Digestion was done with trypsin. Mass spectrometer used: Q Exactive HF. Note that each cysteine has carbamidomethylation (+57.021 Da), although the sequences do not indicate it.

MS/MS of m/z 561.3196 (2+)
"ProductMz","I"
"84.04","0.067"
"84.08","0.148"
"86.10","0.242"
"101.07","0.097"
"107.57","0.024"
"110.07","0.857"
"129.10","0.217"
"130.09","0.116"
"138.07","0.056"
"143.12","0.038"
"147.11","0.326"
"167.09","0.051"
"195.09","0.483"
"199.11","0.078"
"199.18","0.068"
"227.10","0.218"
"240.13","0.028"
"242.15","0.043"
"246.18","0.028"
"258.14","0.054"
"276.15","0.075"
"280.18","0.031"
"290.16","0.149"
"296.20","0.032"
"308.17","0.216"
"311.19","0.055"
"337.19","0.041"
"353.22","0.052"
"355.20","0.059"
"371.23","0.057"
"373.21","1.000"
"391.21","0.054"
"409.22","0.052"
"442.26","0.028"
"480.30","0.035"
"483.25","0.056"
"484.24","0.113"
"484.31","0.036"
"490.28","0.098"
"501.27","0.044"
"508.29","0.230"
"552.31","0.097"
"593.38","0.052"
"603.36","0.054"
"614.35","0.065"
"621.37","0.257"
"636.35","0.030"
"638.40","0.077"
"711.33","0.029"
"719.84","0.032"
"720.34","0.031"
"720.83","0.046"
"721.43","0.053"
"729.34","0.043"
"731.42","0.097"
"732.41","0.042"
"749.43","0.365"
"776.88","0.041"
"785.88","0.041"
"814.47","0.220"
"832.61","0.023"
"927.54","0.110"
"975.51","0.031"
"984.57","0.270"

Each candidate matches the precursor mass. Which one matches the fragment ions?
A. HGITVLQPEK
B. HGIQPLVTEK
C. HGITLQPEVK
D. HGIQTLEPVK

A
Matching b and y ions: 15 for A, 8 for B, 9 for C and 8 for D.

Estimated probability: 99%
Ion assignments:
84.04: imm. E-H2O
84.08: imm. K-NH3
86.10: imm. L/I
101.07: imm. Q
110.07: imm. H
129.10: y1-H2O
130.09: y1-NH3
147.11: y1
167.09: a2
195.09: b2
199.11: PE-CO internal
227.10: PE internal
242.15: LQ internal
258.14: y2-H2O
276.15: y2
280.18: a3
290.16: b3-H2O
308.17: b3
311.19: b6++
355.20: y3-H2O
371.23: GITV internal
373.21: y3
391.21: b4-H2O
409.22: b4
442.26: TVLQ internal
480.30: a5
483.25: y4-H2O
484.24: y4-NH3
490.28: b5-H2O
501.27: y4
508.29: b5
552.31: p-H2O++
593.38: a6
603.36: b6-H2O
614.35: y5
621.37: b6
721.43: a7
731.42: b7-H2O
732.41: b7-NH3
749.43: b7
814.47: y7
927.54: y8
984.57: y9